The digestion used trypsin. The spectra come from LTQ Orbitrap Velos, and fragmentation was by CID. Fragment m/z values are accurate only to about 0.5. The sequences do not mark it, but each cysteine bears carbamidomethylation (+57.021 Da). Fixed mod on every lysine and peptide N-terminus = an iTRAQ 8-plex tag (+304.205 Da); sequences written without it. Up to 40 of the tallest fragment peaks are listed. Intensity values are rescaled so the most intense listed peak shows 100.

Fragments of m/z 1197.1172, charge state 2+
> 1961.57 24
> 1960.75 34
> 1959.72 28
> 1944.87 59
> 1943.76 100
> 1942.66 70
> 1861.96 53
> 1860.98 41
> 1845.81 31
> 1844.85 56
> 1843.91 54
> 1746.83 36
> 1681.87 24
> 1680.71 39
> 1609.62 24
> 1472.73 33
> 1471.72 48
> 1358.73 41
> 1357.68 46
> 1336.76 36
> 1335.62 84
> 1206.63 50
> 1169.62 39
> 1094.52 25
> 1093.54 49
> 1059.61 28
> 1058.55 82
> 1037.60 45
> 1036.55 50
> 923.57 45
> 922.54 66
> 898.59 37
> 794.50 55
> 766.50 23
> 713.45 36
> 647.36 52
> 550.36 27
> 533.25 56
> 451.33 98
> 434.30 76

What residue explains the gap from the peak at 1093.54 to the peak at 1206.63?
With a residue mass of 113.08, leucine or isoleucine (L/I) matches the gap of 113.09.

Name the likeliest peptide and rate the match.
1) EVNFQNGIECGGAYVK: firm

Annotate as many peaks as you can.
434.30 b1; 451.33 y1; 533.25 b2; 550.36 y2; 647.36 b3; 713.45 y3; 766.50 y4-H2O or a4; 794.50 b4; 898.59 y6; 922.54 b5; 923.57 b5 iso1; 1036.55 b6; 1058.55 y7; 1059.61 y7 iso1; 1093.54 b7; 1094.52 b7 iso1; 1206.63 b8; 1335.62 b9; 1336.76 b9 iso1; 1357.68 y10; 1358.73 y10 iso1; 1471.72 y11; 1472.73 y11 iso1; 1609.62 b12; 1680.71 b13; 1681.87 b13 iso1; 1746.83 y13; 1843.91 b14; 1844.85 b14 iso1; 1860.98 y14; 1861.96 y14 iso1; 1959.72 y15; 1960.75 y15 iso1

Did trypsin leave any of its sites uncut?
No, none.